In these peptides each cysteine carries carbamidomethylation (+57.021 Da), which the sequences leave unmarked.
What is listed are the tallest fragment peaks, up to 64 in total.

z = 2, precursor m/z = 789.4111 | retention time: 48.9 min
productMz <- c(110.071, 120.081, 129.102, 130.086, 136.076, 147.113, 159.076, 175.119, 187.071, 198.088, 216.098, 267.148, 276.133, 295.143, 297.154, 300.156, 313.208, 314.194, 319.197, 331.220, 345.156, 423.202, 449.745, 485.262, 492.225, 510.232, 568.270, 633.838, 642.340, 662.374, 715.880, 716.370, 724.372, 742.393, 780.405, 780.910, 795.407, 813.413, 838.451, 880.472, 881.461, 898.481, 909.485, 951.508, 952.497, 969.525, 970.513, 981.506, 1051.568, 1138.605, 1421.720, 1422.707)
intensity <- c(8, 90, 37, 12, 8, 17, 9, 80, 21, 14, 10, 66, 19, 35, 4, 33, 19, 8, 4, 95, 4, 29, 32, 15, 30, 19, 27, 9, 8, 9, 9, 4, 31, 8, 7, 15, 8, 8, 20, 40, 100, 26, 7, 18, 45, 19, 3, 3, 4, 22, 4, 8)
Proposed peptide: FFQSVAPGGLAGDRR
Probability: 0.99
Modifications: none
Calculated mass: 1576.8110 Da
Error: -2.1 ppm
Cleavages seen: 8 of 14
Neutral mass: 1576.808 Da
Order taken from the database: P7-D13
Peaks accounted for: y9-NH3 = 881.461; y2 = 331.220; F immonium = 120.081; y1 = 175.119; a2 = 267.148; y10-NH3 = 952.497; y9-H2O = 880.472; b2 = 295.143; y9^2 = 449.745; b4-H2O = 492.225; b3 = 423.202; y9 = 898.481; y12-NH3 = 1138.605; int FQ = 276.133; y10 = 969.525; y2-H2O = 313.208; b4 = 510.232; y10-H2O = 951.508; precursor-NH3^2 = 780.910; y10^2 = 485.262; int QS-H2O = 198.088; int QS = 216.098; y14^2 = 715.880; y13-NH3^2 = 633.838; y2-NH3 = 314.194; y13^2 = 642.340; precursor-H2O^2 = 780.405; y11-NH3 = 1051.568

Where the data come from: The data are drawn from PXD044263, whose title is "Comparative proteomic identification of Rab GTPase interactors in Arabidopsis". The sample analysed here came from Arabidopsis thaliana. Conditions of this sample: strain: Col-0; material: roots; treatment: naphthyl acetic acid; dose: 5 µM; time: 3 days after treatment (17 days growth); medium: 0.3x Murashige and Skoog, 1% sucrose, liquid; extract: anti-GFP co-immunoprecipitation of crosslinked microsomes. The digesting enzyme was trypsin. What were the spectra measured on? Q Exactive.